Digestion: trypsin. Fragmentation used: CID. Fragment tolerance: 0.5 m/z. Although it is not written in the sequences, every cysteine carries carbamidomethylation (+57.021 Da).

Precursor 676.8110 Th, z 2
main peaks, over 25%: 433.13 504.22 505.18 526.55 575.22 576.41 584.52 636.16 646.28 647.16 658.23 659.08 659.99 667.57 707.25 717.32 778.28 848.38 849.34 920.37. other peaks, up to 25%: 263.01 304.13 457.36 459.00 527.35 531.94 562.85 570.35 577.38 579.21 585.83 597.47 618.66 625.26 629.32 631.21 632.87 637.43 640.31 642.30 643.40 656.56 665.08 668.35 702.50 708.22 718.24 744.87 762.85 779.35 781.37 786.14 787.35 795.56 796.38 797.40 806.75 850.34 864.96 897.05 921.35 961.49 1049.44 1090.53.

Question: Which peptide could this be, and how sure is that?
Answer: FDELMAAAAEER
Estimated confidence: confident
Not ruled out: none

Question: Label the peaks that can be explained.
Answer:
m/z 263.01: b2
m/z 304.13: y2
m/z 433.13: y3
m/z 504.22: y4
m/z 575.22: y5
m/z 576.41: y5+i
m/z 636.16: b5
m/z 646.28: y6
m/z 647.16: y6+i
m/z 667.57: p-H2O²⁺
m/z 707.25: b6
m/z 708.22: b6+i
m/z 717.32: y7
m/z 718.24: y7+i
m/z 778.28: b7
m/z 779.35: b7+i
m/z 848.38: y8
m/z 920.37: b9
m/z 921.35: b9+i
m/z 961.49: y9
m/z 1049.44: b10
m/z 1090.53: y10